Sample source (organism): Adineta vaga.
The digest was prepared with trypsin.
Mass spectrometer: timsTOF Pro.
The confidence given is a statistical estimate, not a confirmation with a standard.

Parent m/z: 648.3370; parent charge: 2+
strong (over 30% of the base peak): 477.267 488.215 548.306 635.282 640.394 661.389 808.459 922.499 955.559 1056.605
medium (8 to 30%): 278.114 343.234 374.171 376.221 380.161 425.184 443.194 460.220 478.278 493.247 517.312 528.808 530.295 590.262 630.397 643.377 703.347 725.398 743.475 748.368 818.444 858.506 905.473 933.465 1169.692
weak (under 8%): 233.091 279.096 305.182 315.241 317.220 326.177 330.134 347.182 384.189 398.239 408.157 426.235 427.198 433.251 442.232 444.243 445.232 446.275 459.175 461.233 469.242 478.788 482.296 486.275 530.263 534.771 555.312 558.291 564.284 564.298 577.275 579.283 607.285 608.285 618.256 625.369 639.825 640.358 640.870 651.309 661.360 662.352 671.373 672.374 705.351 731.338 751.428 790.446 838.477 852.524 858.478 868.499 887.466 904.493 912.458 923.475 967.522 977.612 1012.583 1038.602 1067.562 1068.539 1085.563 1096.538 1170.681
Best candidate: [Glu->pyro-Glu]-EVYNFLATASAK
Confidence in the match: 0.75
Not ruled out: something else, 0.25
Measured neutral mass: 1294.659 Da
Fragment matches: y3 (305.182) | y4 (376.221) | y5 (477.267) | y6 (548.306) | y7 (661.389) | y8 (808.459) | y9 (922.499) | y10 (1085.563) | b3 (374.171) | b4 (488.215) | b5 (635.282) | b6 (748.368) | y6-H2O (530.295) | y7-H2O (643.377) | y8-H2O (790.446) | y9-H2O (904.493) | y9-NH3 (905.473) | y10-H2O (1067.562) | y10-NH3 (1068.539) | y10-NH3^2 (534.771) | b5-NH3 (618.256) | b6-NH3 (731.338) | a4 (460.220) | a5 (607.285) | precursor-NH3^2 (639.825) | int. YN (278.114) | int. YNF (425.184)